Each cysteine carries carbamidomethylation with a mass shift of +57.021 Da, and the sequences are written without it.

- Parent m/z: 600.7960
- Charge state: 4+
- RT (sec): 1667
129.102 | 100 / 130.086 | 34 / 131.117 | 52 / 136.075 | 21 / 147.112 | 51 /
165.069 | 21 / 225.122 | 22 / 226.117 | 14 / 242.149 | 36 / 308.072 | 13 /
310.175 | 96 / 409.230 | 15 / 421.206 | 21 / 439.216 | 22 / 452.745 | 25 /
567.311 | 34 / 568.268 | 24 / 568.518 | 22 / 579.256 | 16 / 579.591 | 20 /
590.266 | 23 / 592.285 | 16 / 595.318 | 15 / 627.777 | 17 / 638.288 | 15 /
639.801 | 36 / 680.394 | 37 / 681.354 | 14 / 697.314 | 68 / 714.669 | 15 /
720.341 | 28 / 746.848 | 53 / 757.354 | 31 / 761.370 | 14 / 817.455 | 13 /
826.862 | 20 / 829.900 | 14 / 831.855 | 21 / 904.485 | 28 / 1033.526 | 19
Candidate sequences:
1) LQDKQEHCSQLESHLKEYK 99%
Modified residues: only the fixed ones | Formula: C102H162N30O35S | Theoretical neutral mass: 2399.1540 Da | Error: +0.4 ppm | Bonds covered: 13 of 18 | Protein match: Early endosome antigen 1 (EEA1, Q15075) | Residues: 697-715
Fragment assignments: y1-H2O+ 129.102 | y2+ 310.175 | y1+ 147.112 | y5+ 680.394 | b2+ 242.149 | y1-NH3+ 130.086 | y4+ 567.311 | y7+ 904.485 | y17+++ 720.341 | y7++ 452.745 | y3+ 439.216 | b2-NH3+ 225.122 | immonium Y 136.075 | y3-H2O+ 421.206 | y8+ 1033.526 | b10++ 627.777 | b5-H2O+ 595.318 | y6++ 409.230 | y13++ 829.900 | y12++ 761.370 | y11++ 681.354 | y6+ 817.455

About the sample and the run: organism=Homo sapiens. Recorded for this sample: clinical group: histologically normal; time: fetal; material: heart; extract: basic reversed-phase peptide fractionation; method: basic reversed-phase fractionation, LTQ Orbitrap Elite; fraction: 29. The protein sample was treated with trypsin for digestion. Fragmentation: HCD.